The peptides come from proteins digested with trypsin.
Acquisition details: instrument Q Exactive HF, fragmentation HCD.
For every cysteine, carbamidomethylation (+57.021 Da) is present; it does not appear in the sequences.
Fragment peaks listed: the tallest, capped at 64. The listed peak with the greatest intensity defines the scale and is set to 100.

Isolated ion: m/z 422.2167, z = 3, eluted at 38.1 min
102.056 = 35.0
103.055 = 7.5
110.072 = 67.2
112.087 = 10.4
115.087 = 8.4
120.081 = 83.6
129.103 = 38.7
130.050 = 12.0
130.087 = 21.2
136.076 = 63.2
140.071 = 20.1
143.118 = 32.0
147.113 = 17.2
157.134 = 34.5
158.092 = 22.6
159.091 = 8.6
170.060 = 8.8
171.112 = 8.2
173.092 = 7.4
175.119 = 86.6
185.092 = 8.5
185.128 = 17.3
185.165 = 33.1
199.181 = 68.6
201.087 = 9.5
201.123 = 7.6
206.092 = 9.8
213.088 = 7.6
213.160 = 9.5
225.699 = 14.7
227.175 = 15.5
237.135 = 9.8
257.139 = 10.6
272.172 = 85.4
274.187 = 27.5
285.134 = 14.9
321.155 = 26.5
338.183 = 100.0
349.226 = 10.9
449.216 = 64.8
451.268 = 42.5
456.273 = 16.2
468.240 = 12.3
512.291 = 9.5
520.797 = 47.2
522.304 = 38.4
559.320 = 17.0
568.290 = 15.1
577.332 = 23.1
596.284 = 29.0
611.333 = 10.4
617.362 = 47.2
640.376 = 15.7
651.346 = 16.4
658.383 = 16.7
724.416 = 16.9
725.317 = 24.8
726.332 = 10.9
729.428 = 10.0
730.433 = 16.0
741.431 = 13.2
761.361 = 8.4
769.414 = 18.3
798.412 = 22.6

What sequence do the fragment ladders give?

The precursor ion at m/z 422.2167 carries charge 3+, so its neutral mass is 1263.628 Da.

y series, reading in from the C-terminus, initial value water plus a proton (19.018):
y1 175.119: +156.101 = R
y2 338.183: +163.064 = Y
y3 451.268: +113.085 = L/I
y4 522.304: +71.036 = A
y5 651.346: +129.042 = E
y6 798.412: +147.066 = F
The gap from the last y ion to the whole peptide (MH+) is 466.22, which corresponds to a gap (residues unknown)

Partial sequence: (466.22 Da)FEALYR. L stands for leucine or isoleucine, which have the same mass.

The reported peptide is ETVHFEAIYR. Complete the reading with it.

- ETVH: calculated 466.218, observed 466.22
The whole peptide comes to 1263.625 Da, against 1263.628 measured.

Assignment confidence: 0.99
Peak annotations:
| m/z | ion |
|---|---|
| 338.18 | y2 |
| 175.12 | y1 |
| 120.08 | F immonium |
| 110.07 | H immonium |
| 449.22 | b4-H2O |
| 136.08 | Y immonium |
| 451.27 | y3 |
| 522.30 | y4 |
| 102.06 | a1 |
| 157.13 | internal AI-CO |
| 596.28 | b5-H2O |
| 321.16 | y2-NH3 |
| 158.09 | y1-NH3 |
| 798.41 | y6 |
| 185.13 | internal AI |
| 651.35 | y5 |
| 285.13 | internal HF |
| 468.24 | y7²⁺ |
| 257.14 | internal HF-CO |
| 112.09 | R-NH3 immonium |
| 237.14 | internal VH |
| 201.09 | internal EA |
| 201.12 | internal TV |
| 213.09 | b2-H2O |
| 173.09 | internal EA-CO |